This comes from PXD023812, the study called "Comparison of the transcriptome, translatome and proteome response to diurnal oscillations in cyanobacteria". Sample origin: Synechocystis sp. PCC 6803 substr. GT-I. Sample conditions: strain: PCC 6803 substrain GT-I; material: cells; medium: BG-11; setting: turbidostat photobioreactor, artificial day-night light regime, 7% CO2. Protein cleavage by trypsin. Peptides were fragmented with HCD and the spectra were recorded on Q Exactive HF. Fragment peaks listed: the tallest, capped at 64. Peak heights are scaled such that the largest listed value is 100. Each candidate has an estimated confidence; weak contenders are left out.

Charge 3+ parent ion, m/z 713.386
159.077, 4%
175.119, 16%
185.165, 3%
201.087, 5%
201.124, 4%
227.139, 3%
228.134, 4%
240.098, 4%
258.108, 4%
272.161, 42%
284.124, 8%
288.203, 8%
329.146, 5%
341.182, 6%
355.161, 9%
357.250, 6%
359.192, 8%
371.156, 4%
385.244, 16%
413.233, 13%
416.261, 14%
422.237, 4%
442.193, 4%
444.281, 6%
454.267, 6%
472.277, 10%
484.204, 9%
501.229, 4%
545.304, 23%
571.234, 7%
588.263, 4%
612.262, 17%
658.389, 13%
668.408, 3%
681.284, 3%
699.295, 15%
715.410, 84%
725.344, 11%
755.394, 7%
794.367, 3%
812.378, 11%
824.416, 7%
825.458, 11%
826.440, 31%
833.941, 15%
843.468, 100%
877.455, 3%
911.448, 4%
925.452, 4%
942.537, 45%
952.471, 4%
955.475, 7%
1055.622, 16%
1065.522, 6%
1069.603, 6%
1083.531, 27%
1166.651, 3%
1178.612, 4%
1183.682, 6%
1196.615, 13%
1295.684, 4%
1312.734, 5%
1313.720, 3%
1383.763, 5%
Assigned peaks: {"y7": 843.468, "y6": 715.410, "y8": 942.537, "b3": 272.161, "b11": 1083.531, "y4": 545.304, "int. PGEAEQ": 612.262, "y1": 175.119, "b4": 385.244, "y9": 1055.622, "y15++": 833.941, "y3": 416.261, "b12": 1196.615, "y5": 658.389, "y7-H2O++": 413.233, "y7-H2O": 825.458, "b5": 472.277, "int. PGEAE": 484.204, "int. PGEA": 355.161, "y2": 288.203, "int. PGE": 284.124, "b8": 755.394, "b10": 955.475, "y10": 1183.682, "a4": 357.250, "b11-H2O": 1065.522, "a5": 444.281, "b5-H2O": 454.267, "int. AEQ": 329.146, "int. EA": 201.087, "y12": 1383.763, "int. VQ": 228.134, "b2": 159.077, "int. EQ": 258.108, "int. IS": 201.124, "b12-H2O": 1178.612, "int. EQ-H2O": 240.098, "y7++": 422.237, "int. SPGE": 371.156, "b13": 1295.684, "y16++": 877.455, "y10-NH3": 1166.651}
Proposed sequence: TGIISPGEAEQLVQGLEQIR
Match probability: 0.99
Modified residues: none; Molecular formula: C92H156N26O32; Bonds covered: 15 of 19; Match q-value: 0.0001; Protein: Argininosuccinate lyase (argH, P73257); Position in protein: 49-68; Precursor neutral mass: 2137.136 Da; Order taken from the database: T1-G2, P6-E8, A9-E10